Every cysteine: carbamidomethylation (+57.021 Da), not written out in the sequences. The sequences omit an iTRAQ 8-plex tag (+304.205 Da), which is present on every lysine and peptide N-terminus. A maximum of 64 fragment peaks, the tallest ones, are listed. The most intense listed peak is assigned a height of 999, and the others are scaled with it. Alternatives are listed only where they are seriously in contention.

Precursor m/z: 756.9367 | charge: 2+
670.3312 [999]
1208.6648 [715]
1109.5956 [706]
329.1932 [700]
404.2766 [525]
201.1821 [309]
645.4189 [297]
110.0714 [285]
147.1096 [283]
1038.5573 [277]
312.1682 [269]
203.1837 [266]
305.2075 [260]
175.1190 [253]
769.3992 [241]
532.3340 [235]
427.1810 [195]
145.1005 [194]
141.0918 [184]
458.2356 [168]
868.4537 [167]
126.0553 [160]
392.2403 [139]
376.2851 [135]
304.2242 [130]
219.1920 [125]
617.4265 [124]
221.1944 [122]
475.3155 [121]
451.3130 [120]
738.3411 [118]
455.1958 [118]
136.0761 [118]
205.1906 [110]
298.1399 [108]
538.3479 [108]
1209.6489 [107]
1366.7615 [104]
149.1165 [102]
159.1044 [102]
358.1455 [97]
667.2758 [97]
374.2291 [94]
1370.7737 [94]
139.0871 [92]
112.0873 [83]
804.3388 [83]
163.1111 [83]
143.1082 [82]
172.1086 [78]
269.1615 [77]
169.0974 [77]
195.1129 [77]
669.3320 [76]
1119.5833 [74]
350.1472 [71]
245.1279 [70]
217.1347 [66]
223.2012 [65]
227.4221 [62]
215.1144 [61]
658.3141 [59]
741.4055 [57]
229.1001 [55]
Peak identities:
1109.5956  y11
329.1932  y3
404.2766  b1
645.4189  b4
1038.5573  y10
312.1682  y3-NH3
175.1190  y1
532.3340  b3
427.1810  internal PAEE
458.2356  y4
868.4537  y8
376.2851  a1
617.4265  a4
475.3155  b2
738.3411  y7-NH3
298.1399  internal PAE
112.0873  imm R-NH3
215.1144  y2-NH3
658.3141  y6
Ranked matches:
1) VAGLLPAEEPGR	0.99
Elemental formula: C60[13C]7H113N18[15N]O20
Monoisotopic mass: 1511.8614 Da
Error: -1.7 ppm
Order not shown by the fragments: L5-P6, A7-E8, P10-G11

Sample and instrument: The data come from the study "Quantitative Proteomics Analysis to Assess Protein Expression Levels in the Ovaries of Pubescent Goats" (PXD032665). The biological source of the sample is Capra hircus. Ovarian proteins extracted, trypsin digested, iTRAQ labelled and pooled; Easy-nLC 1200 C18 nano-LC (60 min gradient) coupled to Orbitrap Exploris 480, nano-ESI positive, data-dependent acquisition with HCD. The sample: strain: Anhui white goat; material: ovary; itraq mix: prepubertal and pubertal ovaries. The protease here was trypsin.